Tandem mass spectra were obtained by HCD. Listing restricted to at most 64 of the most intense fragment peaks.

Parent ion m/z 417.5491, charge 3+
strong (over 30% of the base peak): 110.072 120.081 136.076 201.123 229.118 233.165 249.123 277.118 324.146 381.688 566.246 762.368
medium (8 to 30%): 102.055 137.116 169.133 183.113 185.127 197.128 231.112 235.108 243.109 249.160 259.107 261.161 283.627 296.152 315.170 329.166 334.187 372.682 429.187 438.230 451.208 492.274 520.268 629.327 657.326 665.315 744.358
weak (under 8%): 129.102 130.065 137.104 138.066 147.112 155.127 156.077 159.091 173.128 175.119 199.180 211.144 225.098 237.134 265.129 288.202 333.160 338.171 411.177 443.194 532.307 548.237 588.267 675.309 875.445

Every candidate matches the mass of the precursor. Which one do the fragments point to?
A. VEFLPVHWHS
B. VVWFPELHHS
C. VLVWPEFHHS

A (VEFLPVHWHS).

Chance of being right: 99%
What each peak is:
  243.109 y2
  429.187 y3
  566.246 y4
  283.627 y4 2+
  665.315 y5
  333.160 y5 2+
  762.368 y6
  381.688 y6 2+
  875.445 y7
  438.230 y7 2+
  229.118 b2
  225.098 y2-H2O
  411.177 y3-H2O
  548.237 y4-H2O
  744.358 y6-H2O
  372.682 y6-H2O 2+
  201.123 a2
  169.133 internal PV-CO
  197.128 internal PV
  211.144 internal LP
  233.165 internal FL-CO
  237.134 internal VH
  249.123 internal EF-CO
  259.107 internal EF-H2O
  261.161 internal FL
  277.118 internal EF
  296.152 internal HW-CO
  324.146 internal HW
  334.187 internal PVH
  520.268 internal PVHW
  657.326 internal PVHWH
  102.055 imm E
  110.072 imm H
  120.081 imm F
  159.091 imm W